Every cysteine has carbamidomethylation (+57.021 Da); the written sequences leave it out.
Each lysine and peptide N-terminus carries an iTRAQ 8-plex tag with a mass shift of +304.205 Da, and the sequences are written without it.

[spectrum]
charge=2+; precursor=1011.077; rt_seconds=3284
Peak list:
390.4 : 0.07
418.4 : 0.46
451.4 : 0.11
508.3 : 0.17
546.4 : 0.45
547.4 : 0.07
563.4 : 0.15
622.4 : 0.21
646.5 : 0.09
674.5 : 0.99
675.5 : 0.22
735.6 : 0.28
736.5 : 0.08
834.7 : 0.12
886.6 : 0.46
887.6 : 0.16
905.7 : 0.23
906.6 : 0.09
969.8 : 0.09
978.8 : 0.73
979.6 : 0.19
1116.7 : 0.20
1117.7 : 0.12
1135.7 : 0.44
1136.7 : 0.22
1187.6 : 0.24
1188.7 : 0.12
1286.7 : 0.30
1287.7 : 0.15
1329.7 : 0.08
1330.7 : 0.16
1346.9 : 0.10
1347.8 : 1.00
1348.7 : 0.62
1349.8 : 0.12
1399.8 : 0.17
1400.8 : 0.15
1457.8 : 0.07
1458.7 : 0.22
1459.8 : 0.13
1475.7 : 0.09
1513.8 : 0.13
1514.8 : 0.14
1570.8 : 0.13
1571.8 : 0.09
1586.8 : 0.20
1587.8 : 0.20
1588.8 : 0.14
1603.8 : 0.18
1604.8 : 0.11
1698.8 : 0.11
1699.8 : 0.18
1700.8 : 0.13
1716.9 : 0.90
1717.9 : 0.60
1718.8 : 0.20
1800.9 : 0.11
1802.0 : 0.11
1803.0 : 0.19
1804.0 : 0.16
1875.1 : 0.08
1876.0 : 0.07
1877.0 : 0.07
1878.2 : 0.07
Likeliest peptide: LQQPDTEAVLNGK - 99%
Modified residues: only the fixed ones
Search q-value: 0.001
Protein match: Methylosome subunit pICln (Clns1a, Q04753)
Stretches of unproven order: P4-D5, T6-E7
Fragment ions: y10 = 1347.8 | b3 = 674.5 | y10 iso1 = 1348.7 | b5 = 886.6 | b1 = 418.4 | b2 = 546.4 | y8 = 1135.7 | b9 = 1286.7 | y4 = 735.6 | b8 = 1187.6 | y6 = 905.7 | y11-NH3 = 1458.7 | b3 iso1 = 675.5 | y8 iso1 = 1136.7 | y3 = 622.4 | y12-NH3 iso1 = 1587.8 | b7 = 1116.7 | y12-NH3 = 1586.8 | y12 = 1603.8 | y2 = 508.3 | b10 = 1399.8 | y10-NH3 = 1330.7 | b5 iso1 = 887.6 | b9 iso1 = 1287.7 | b10 iso1 = 1400.8 | b11 iso1 = 1514.8 | y11-NH3 iso1 = 1459.8 | b11 = 1513.8 | b12 = 1570.8 | y5 = 834.7 | b8 iso1 = 1188.7 | y12 iso1 = 1604.8 | y1 = 451.4 | b12 iso1 = 1571.8 | y11 = 1475.7 | a3 = 646.5 | y6 iso1 = 906.6 | y4 iso1 = 736.5 | y10-H2O = 1329.7 | b2 iso1 = 547.4 | y11-H2O = 1457.8 | a1 = 390.4

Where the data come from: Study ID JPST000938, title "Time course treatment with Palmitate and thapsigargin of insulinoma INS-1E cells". Source species: Rattus rattus. Sample conditions: material: INS-1E insulinoma cells; strain: INS-1E. Cleavage enzyme: trypsin. Measured on LTQ Orbitrap Velos (CID). The fragment scans are low resolution (about ±0.5 m/z).